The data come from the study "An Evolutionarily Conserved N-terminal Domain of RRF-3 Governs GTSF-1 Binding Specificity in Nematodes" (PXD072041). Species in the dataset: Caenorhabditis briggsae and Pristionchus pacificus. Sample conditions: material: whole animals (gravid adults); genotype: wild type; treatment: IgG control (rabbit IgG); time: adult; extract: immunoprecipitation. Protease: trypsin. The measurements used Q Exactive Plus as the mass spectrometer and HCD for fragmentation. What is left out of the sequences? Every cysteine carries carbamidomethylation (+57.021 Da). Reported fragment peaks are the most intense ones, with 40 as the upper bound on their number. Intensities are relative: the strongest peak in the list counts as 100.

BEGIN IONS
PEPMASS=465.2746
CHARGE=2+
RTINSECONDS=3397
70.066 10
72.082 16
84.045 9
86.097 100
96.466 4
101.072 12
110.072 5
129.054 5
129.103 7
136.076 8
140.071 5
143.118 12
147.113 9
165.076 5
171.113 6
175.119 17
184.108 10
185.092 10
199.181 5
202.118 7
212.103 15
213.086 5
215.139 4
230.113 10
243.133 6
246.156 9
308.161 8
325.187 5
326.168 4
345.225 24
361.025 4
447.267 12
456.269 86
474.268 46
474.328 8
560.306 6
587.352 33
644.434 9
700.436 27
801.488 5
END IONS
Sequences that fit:
#1 QTLLEVAR (99%)
Calculated mass: 928.5342 Da
Cleavages seen: 7 of 7
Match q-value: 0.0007
Stretches of unproven order: none
Explained peaks:
* 72.082 = immonium V
* 84.045 = immonium E-H2O
* 86.097 = immonium L/I
* 101.072 = a1
* 143.118 = int(VA-CO)
* 171.113 = int(VA)
* 175.119 = y1
* 202.118 = a2
* 212.103 = b2-H2O
* 213.086 = b2-NH3
* 215.139 = int(TL)
* 230.113 = b2
* 243.133 = int(LE)
* 246.156 = y2
* 325.187 = b3-H2O
* 326.168 = b3-NH3
* 345.225 = y3
* 456.269 = p-H2O 2+
* 474.268 = y4
* 587.352 = y5
* 700.436 = y6
* 801.488 = y7